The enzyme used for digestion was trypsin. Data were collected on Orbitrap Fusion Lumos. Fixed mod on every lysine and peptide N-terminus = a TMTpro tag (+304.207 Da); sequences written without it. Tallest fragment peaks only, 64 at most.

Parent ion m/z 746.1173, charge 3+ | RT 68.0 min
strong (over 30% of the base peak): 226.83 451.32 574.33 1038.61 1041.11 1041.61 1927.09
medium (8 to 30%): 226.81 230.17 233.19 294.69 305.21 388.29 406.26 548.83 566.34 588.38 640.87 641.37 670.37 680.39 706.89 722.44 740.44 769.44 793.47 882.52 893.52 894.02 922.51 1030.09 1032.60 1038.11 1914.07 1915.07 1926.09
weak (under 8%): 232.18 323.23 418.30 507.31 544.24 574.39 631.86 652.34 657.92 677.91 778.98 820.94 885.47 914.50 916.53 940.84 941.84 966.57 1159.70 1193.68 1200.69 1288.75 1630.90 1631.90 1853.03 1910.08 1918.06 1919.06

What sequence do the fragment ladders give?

The precursor ion (m/z 746.1173, charge 3+) has a neutral mass of 2235.330 Da.

Start at 19.018 (water plus a proton) and follow the y series from the C-terminus:
y1 451.32: +432.30 = K(+304.21)
y2 566.34: +115.02 = D
y3 680.39: +114.05 = N
y4 793.47: +113.08 = L/I
y5 922.51: +129.04 = E
Gap between the last y ion and the whole peptide (MH+): 1313.83 = a gap, left open

b series, N-terminal residue first, counted from a proton (1.007):
b1 406.26: +405.25 = T with the terminal +304.21
b2 507.31: +101.05 = T
b3 670.37: +163.06 = Y
b4 769.44: +99.07 = V
b5 882.52: +113.08 = L/I

Joining the ladders at b 882.52 and y 922.51: 432.31 = K(+304.21)

The matching peptide is TTYVIKELNDK; 2235.330 Da is its calculated mass. These steps cannot tell L from I.

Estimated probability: 0.99
Fragment matches:
305.21,tag ion
406.26,b1
451.32,y1
507.31,b2
566.34,y2
657.92,b6++
670.37,b3
677.91,y6++
680.39,y3
722.44,b7++
740.44,precursor-NH3+++
769.44,b4
778.98,b8++
793.47,y4
882.52,b5
893.52,b10++
894.02,b10++ iso1
922.51,y5